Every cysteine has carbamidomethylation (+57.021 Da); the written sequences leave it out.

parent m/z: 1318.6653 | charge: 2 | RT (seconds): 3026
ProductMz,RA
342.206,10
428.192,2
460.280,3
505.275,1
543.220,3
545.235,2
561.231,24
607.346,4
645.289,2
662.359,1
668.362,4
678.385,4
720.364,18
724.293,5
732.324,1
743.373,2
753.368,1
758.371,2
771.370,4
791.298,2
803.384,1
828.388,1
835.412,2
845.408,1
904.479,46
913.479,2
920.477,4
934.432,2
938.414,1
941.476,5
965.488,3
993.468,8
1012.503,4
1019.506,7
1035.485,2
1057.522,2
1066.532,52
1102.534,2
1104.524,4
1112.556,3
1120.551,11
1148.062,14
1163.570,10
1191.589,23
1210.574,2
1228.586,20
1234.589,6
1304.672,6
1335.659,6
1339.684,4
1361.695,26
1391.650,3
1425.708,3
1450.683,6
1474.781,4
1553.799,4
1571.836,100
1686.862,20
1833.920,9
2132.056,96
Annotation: y_4 = 460.280 | y_5 = 607.346 | y_6 = 678.385 | y_8 = 904.479 | y_9 = 1019.506 | y_10 = 1120.551 | y_11 = 1191.589 | y_12 = 1304.672 | y_13 = 1361.695 | y_14 = 1474.781 | y_15 = 1571.836 | y_16 = 1686.862 | y_17 = 1833.920 | y_21 = 2132.056 | y_21++ = 1066.532 | y_22++ = 1148.062 | b_3 = 342.206 | y_10-H2O = 1102.534 | y_16-NH3++ = 835.412 | y_21-H2O++ = 1057.522 | int PGGSFD = 561.231 | int PEAFAE = 645.289
Likeliest peptide: DLLYPGGSFDPLGLATDPEAFAELK (prob. 0.99)
Calculated mass: 2635.3058 Da; Error: +3.9 ppm; Explained intensity: 75%; Precursor neutral mass: 2635.316 Da; Residues whose order the peaks leave open: D1-L3, P5-S8, P18-E19, A22-K25

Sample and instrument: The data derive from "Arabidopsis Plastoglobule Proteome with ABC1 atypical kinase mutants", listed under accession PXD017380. The analysed material came from Arabidopsis thaliana. Recorded for this sample: strain: Col-0; time: 2.5 weeks growth; medium: soil, 16 hour photoperiod. The digestion used trypsin. The data come from Q Exactive.